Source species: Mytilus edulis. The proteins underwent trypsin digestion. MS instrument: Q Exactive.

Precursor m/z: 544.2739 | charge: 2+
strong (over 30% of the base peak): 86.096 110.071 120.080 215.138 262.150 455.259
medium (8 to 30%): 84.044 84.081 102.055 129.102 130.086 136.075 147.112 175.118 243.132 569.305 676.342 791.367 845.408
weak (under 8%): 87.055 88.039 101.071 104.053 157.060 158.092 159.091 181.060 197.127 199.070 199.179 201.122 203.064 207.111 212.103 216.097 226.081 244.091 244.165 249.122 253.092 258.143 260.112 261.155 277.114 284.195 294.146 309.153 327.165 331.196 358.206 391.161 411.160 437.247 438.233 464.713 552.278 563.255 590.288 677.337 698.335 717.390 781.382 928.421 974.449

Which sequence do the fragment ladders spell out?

Precursor m/z 544.2739, charge 2+, neutral mass 1086.533 Da.

Series: y; read from: C-terminus; start: water plus a proton (19.018):
y1 147.112: +128.094 = K
y2 261.155: +114.043 = N
y3 358.206: +97.051 = P
y4 455.259: +97.053 = P
y5 569.305: +114.046 = N
y6 698.335: +129.030 = E
y7 845.408: +147.073 = F
y8 974.449: +129.041 = E
Step from the final y ion to the whole peptide (MH+): 113.09 = L/I

The matching sequence is LEFENPPNK, which has a calculated mass of 1086.535 Da. Note that the steps do not separate L from I.

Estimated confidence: very strong
Ion assignments:
immonium E-H2O: 84.04
immonium K-NH3: 84.08
immonium L/I: 86.10
immonium N: 87.06
immonium E: 102.06
immonium F: 120.08
y1-H2O: 129.10
y1-NH3: 130.09
y1: 147.11
internal NP: 212.10
a2: 215.14
internal EN-CO: 216.10
internal EN-H2O: 226.08
b2: 243.13
internal EN: 244.09
internal EF-CO: 249.12
y2: 261.16
internal EF: 277.11
internal NPP: 309.15
y3: 358.21
internal FEN: 391.16
y4-H2O: 437.25
y4-NH3: 438.23
y4: 455.26
y5-NH3: 552.28
y5: 569.31
y6: 698.34
y7: 845.41
y8: 974.45